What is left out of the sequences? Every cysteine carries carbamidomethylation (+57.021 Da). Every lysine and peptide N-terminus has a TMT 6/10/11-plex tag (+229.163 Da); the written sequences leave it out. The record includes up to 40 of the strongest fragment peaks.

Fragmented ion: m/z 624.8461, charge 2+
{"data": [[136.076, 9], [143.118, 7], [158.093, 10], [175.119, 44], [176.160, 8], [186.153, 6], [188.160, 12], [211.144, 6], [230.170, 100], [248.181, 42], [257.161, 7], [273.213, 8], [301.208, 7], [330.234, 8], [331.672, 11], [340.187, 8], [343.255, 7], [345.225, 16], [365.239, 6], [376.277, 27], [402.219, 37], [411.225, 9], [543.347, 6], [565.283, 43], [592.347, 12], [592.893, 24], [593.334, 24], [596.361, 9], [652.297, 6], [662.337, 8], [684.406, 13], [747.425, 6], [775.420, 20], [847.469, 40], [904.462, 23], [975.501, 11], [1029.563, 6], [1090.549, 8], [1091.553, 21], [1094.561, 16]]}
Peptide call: GDYPLEAVR 99%
Formula: C53[13C]4H90N13[15N]O17
Monoisotopic mass: 1247.6713 Da
Precursor mass error: +5.1 ppm
Cleavages seen: 7 of 8
From protein: Pyruvate kinase PKM (Pkm, P52480)
Taxon: Mus musculus
Precursor neutral mass: 1247.678 Da
Residues whose order the peaks leave open: G1-D2
Annotated peaks:
175.119: y1
345.225: y3
684.406: y6
847.469: y7
402.219: b2
565.283: b3
662.337: b4
775.420: b5
904.462: b6
975.501: b7
158.093: y1-NH3
257.161: y2-NH3
747.425: a5
211.144: int(PL)
340.187: int(PLE)
411.225: int(PLEA)
136.076: imm Y
230.170: tag ion

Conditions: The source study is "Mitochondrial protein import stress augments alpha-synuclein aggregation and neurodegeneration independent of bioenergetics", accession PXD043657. Taxonomy: Mus musculus. Sample conditions: material: spinal cord, Triton X-100 insoluble fraction; extract: 0.5% Triton X-100 insoluble fraction. enzyme=trypsin. The instrument in this experiment was Orbitrap Fusion Lumos.